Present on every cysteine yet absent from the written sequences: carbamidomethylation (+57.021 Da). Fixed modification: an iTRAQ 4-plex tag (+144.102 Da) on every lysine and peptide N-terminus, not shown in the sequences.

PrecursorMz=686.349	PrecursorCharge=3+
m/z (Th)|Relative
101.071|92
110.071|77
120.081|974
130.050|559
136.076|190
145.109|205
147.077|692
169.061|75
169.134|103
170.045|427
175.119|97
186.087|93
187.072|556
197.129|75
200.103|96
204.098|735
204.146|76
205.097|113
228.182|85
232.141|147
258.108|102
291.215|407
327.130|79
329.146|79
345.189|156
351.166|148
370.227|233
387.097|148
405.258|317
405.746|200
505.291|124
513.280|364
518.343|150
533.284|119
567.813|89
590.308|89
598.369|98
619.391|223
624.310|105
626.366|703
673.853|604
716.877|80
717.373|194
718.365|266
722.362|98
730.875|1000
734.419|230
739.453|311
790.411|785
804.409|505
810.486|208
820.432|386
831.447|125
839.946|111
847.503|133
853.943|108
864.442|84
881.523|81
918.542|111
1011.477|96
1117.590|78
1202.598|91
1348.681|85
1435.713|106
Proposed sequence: SGPFGQIFRPDNFVFGQ, probability 99%
Mods: only the fixed ones
Intensity explained: 50%
Termini: one end was not made by the enzyme
Order taken from the database: G2-F4, F8-R9, P10-D11
Ion assignments:
immonium Q: 101.071
immonium F: 120.081
y1-NH3: 130.050
intact tag: 145.109
y1: 147.077
y2-H2O: 186.087
y2-NH3: 187.072
y2: 204.098
a1: 204.146
internal FG: 205.097
b1: 232.141
internal PDN: 327.130
y3: 351.166
a4: 505.291
b4: 533.284
b9²⁺: 567.813
b5: 590.308
b11²⁺: 673.853
b6: 718.365
b12-NH3²⁺: 722.362
b12²⁺: 730.875
b13²⁺: 804.409
b7: 831.447
b14²⁺: 853.943
b9-NH3: 1117.590

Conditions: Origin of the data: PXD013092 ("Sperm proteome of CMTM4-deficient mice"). Biological source: Mus musculus. The peptides result from digestion with trypsin. Measured on Q Exactive.